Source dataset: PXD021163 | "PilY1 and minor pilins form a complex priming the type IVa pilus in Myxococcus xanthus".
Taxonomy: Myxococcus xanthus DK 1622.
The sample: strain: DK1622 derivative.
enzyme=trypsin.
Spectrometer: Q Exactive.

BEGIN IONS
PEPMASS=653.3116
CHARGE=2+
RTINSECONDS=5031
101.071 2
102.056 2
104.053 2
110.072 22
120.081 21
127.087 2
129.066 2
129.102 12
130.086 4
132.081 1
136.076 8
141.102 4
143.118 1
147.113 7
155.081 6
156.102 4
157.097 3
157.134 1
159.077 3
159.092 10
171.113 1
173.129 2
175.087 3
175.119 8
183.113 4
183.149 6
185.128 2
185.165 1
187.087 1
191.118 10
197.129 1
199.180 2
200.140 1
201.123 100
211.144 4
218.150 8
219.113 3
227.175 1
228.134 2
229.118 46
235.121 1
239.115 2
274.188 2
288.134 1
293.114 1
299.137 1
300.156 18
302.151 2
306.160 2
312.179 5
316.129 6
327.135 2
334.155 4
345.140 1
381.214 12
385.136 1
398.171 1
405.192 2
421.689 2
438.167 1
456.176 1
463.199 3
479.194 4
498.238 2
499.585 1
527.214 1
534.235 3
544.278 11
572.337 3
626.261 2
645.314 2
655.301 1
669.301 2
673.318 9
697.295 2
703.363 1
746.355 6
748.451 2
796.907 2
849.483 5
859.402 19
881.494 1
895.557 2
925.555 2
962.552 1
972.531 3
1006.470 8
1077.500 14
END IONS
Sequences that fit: {"DIAFWEYYAK": "99%"}
Mods: none; Monoisotopic mass: 1304.6077 Da; Mass error: +0.7 ppm; Cleavages seen: 8 of 9; Protein: Peptidase M1 membrane alanine aminopeptidase domain-containing protein (MXAN_3159, Q1D7L1); Measured neutral mass: 1304.609 Da
Marked peaks: 102.056 [immonium E], 120.081 [immonium F], 129.102 [y1-H2O], 130.086 [y1-NH3], 136.076 [immonium Y], 147.113 [y1], 157.134 [internal IA-CO], 159.092 [immonium W], 185.128 [internal IA], 191.118 [internal AF-CO], 200.140 [y2-H2O], 201.123 [a2], 218.150 [y2], 219.113 [internal AF], 229.118 [b2], 288.134 [internal WE-CO], 293.114 [internal EY], 299.137 [internal YY-CO], 300.156 [b3], 306.160 [internal FW-CO], 316.129 [internal WE], 327.135 [internal YY], 334.155 [internal FW], 381.214 [y3], 398.171 [internal YYA], 405.192 [internal AFW], 421.689 [y6-NH3 2+], 438.167 [internal EYY-H2O], 456.176 [internal EYY], 463.199 [internal FWE], 479.194 [internal WEY], 527.214 [internal EYYA], 534.235 [internal AFWE], 544.278 [y4], 626.261 [internal FWEY], 673.318 [y5], 859.402 [y6], 1006.470 [y7], 1077.500 [y8]